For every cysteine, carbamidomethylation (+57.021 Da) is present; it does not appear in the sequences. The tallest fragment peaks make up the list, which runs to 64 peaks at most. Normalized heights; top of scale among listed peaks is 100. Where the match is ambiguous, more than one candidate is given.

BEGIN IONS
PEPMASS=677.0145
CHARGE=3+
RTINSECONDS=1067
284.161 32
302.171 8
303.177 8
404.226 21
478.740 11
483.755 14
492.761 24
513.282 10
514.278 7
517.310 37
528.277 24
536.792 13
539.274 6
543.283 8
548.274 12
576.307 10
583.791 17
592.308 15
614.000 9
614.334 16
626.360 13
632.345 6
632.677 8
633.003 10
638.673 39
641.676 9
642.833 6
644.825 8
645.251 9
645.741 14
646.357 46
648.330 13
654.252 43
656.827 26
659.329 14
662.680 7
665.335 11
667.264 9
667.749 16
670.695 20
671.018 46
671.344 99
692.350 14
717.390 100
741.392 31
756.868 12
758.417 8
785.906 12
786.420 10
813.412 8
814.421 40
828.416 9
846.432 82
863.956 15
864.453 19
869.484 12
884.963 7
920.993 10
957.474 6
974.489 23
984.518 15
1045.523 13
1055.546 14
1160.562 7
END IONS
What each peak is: {"y2+": 303.177, "y3+": 404.226, "y8-H2O++": 478.740, "b8-H2O++": 483.755, "b8++": 492.761, "b4+": 513.282, "y4+": 517.310, "b9++": 528.277, "b10-NH3++": 583.791, "b10++": 592.308, "b5+": 626.360, "y16+++": 638.673, "y11++": 644.825, "y5+": 646.357, "b11++": 656.827, "precursor-H2O+++": 671.018, "precursor-NH3+++": 671.344, "b12++": 692.350, "y6+": 717.390, "b6+": 741.392, "b13++": 756.868, "b14++": 813.412, "y7-H2O+": 828.416, "y7+": 846.432, "b7+": 869.484, "y15-NH3++": 884.963, "y8-NH3+": 957.474, "y8+": 974.489, "b8+": 984.518, "y9+": 1045.523, "b9+": 1055.546, "y10+": 1160.562}
Plausible peptides:
1. DQLRLDKDAQEAELTQR (99%)
Formula: C83H141N27O32
Error: -0.9 ppm
Matched intensity: 65%
Backbone bonds with an ion: 13 of 16
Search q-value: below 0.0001
Protein match: Adventurous-gliding motility protein Z (aglZ, Q1D823)
Location: 479-495
Protein's organism: Myxococcus xanthus
Measured neutral mass: 2028.022 Da
Order not shown by the fragments: Q2-R4, Q16-R17

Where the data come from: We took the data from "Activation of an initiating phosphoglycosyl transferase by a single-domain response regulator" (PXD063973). Sample from Myxococcus xanthus DK 1622. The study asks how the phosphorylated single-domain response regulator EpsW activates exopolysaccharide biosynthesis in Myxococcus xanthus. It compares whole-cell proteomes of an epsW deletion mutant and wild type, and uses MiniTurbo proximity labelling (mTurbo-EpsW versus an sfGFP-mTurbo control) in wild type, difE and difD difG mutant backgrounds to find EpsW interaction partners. Sample conditions: strain: DK1622 background; material: cells. Proteins were cut into peptides with trypsin. The instrument was Orbitrap Exploris 480, and the fragmentation method was HCD.